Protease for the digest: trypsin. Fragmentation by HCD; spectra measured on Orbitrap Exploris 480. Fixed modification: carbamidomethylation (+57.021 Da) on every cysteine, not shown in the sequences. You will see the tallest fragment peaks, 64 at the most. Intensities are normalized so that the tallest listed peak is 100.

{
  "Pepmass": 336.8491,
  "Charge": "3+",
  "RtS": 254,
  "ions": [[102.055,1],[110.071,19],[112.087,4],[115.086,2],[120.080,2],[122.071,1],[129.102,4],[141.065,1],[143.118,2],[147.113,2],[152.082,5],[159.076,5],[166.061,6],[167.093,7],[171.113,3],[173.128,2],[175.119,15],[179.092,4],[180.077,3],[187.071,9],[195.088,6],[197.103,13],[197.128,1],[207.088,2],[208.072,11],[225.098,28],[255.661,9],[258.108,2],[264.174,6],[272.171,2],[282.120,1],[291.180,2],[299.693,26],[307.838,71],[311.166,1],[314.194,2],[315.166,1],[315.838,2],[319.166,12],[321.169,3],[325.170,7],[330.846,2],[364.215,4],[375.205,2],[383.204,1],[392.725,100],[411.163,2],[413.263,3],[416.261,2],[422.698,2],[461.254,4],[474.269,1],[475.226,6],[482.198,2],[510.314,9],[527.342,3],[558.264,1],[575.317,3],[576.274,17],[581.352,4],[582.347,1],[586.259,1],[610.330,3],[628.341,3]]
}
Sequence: SHGEAPVRR
Estimated probability: 0.99
Next best: -
PTMs: none | Molecular formula: C41H69N17O13 | Theoretical neutral mass: 1007.5261 Da | Precursor mass error: -0.6 ppm | Explained intensity: 75% | Bonds covered: 6 of 8 | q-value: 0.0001 | Species: Streptomyces albidoflavus | Stretches of unproven order: P6-R8
Labelled peaks: 392.73: y7 2+, 307.84: y8 3+, 225.10: b2, 299.69: y5 2+, 110.07: immonium H, 175.12: y1, 197.10: a2, 187.07: internal GE, 510.31: y4-NH3, 255.66: y4-NH3 2+, 167.09: internal HG-CO, 264.17: y4 2+, 195.09: internal HG, 159.08: internal GE-CO, 112.09: immonium R-NH3, 461.25: y8 2+, 364.22: y6 2+, 581.35: y5-NH3, 527.34: y4, 413.26: y3-NH3, 291.18: y5-NH3 2+, 330.85: parent-H2O 3+, 314.19: y2-NH3, 207.09: b2-H2O, 482.20: b5, 411.16: b4, 258.11: internal GEA, 197.13: internal PV, 282.12: b3, 102.06: immonium E